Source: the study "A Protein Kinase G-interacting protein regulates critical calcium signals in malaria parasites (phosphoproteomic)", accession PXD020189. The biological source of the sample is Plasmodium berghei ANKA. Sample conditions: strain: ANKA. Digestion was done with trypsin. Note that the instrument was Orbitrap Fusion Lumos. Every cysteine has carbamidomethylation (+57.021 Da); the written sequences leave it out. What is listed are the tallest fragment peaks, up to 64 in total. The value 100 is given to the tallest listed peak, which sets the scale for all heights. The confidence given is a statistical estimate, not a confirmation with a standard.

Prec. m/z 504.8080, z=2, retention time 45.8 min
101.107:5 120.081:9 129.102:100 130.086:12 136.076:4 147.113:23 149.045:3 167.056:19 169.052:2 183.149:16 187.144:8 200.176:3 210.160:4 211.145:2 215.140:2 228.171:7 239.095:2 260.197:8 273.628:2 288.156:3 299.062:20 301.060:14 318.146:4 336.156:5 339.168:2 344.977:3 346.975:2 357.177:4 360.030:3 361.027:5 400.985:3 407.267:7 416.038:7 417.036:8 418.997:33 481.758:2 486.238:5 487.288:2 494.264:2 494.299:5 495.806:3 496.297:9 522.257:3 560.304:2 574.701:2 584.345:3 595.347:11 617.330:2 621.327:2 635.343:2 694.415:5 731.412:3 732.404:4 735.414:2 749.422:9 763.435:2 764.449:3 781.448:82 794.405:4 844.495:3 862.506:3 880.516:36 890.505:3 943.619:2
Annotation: y1 +K at 147.113, y2 +I at 260.197, y3 +F at 407.267, y4 +S at 494.299, y5 +T at 595.347, y6 +V at 694.415, y7 +S at 781.448, y8 +V at 880.516, b2 +KV at 228.171, b7 at 749.422, b8 +I at 862.506, y1-H2O at 129.102, y1-NH3 at 130.086, y7-H2O at 763.435, b2-H2O at 210.160, b2-NH3 at 211.145, b6-H2O at 584.345, b7-H2O at 731.412, b8-H2O at 844.495, a1 at 101.107, a2 at 200.176, p-H2O 2+ at 495.806, p-NH3 2+ at 496.297, internal-SVT at 288.156, internal-TSF-H2O at 318.146, internal-TSF at 336.156, immonium F at 120.081
Best match: KVSVTSFIK
Certainty: firm
PTMs: none | Calculated monoisotopic mass: 1007.6015 Da | Matched intensity: 64% | Cleavages seen: 8 of 8 | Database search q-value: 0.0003 | Measured neutral mass: 1007.601 Da | Order not fixed by the main ion series: none